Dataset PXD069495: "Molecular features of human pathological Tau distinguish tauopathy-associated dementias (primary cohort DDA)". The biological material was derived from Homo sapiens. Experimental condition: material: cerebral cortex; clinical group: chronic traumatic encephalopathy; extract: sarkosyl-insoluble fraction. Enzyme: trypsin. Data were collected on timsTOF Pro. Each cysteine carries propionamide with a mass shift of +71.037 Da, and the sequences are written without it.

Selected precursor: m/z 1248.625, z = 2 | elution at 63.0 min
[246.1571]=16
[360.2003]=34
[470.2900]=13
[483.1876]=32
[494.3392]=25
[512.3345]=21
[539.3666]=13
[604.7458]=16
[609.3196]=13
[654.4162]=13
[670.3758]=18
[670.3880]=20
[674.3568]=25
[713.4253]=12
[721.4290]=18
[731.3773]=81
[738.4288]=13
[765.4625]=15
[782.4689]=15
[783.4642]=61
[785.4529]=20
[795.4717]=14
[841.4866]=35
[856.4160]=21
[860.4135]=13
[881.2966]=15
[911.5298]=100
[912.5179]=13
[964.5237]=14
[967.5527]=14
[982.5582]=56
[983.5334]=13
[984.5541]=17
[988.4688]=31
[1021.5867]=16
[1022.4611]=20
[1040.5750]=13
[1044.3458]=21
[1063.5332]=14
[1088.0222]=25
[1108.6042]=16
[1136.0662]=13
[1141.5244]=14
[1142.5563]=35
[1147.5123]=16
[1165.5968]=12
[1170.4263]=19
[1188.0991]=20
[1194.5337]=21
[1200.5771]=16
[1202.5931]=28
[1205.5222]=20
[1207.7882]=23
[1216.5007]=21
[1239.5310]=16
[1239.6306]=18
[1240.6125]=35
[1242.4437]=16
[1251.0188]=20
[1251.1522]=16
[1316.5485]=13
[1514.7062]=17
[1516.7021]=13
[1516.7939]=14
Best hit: TLLLAAAEGAAGGSGGGPGGAEGGGVTGGAR - probable, 90%
PTMs: none; Matched intensity: 41%; Bond coverage: 12 of 30; Observed mass: 2495.235 Da; Residues the ladder does not order: T1-A5, G9-A10, G12-G17, P18-G19, G20-A21, G24-T27, A30-R31
Peaks accounted for: 911.5298 b10, 731.3773 y9, 783.4642 b8, 982.5582 b11, 1142.5563 y14, 360.2003 y4, 988.4688 y12, 674.3568 y8, 494.3392 b5-H2O, 512.3345 b5, 1239.6306 prec-H2O 2+, 1514.7062 y20, 246.1571 y2, 1021.5867 b12-H2O, 765.4625 b8-H2O, 654.4162 b7, 860.4135 y10